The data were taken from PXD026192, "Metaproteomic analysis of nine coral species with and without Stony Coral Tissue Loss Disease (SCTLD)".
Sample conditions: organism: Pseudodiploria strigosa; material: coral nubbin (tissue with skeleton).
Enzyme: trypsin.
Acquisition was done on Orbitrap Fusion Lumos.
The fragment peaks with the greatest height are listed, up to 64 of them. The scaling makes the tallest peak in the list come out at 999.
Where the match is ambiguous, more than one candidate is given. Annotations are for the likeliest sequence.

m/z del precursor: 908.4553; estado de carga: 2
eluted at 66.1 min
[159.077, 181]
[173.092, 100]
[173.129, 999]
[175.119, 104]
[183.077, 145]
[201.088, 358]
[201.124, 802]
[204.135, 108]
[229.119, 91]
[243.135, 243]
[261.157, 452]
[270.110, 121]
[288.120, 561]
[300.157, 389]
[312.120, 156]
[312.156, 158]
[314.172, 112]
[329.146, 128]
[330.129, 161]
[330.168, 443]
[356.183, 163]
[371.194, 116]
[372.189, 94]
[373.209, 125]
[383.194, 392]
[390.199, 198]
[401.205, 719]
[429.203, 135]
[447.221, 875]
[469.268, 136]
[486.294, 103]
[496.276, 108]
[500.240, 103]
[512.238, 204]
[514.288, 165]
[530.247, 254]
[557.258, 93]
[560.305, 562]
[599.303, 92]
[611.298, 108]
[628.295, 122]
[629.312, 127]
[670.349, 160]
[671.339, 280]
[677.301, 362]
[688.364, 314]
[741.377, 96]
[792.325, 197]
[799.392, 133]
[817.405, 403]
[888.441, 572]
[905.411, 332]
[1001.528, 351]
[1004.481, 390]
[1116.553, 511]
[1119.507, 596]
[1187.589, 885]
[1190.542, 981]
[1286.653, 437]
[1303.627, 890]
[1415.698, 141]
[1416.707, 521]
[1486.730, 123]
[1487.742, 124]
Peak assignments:
204.14 y(2)
261.16 y(3)
390.20 y(4)
447.22 y(5)
560.31 y(6)
688.36 y(7)
1116.55 y(11)
1187.59 y(12)
1286.65 y(13)
1415.70 y(14)
1486.73 y(15)
201.12 b(2)
330.17 b(3)
401.21 b(4)
530.25 b(5)
629.31 b(6)
372.19 y(4)-H2O
670.35 y(7)-H2O
671.34 y(7)-NH3
799.39 y(16)-H2O^2+
312.16 b(3)-H2O
383.19 b(4)-H2O
512.24 b(5)-H2O
611.30 b(6)-H2O
173.13 a(2)
373.21 a(4)
173.09 int. EA-CO
183.08 int. EA-H2O
201.09 int. EA
229.12 int. EV
243.14 int. LE
300.16 int. AEV
312.12 int. EAE-H2O
314.17 int. LEA
330.13 int. EAE
371.19 int. AEVA
1487.74 y(15) isotope
Matches: {"SLEAEVAELADQLGEGGK": "99%"}
Mods: none | Chemical formula: C76H126N20O31 | Theoretical neutral mass: 1814.8898 Da | Precursor error: +3.4 ppm | Bonds covered: 12 of 17 | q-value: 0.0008 | Observed mass: 1814.896 Da | Order taken from the database: S1-L2, E8-D11, G17-K18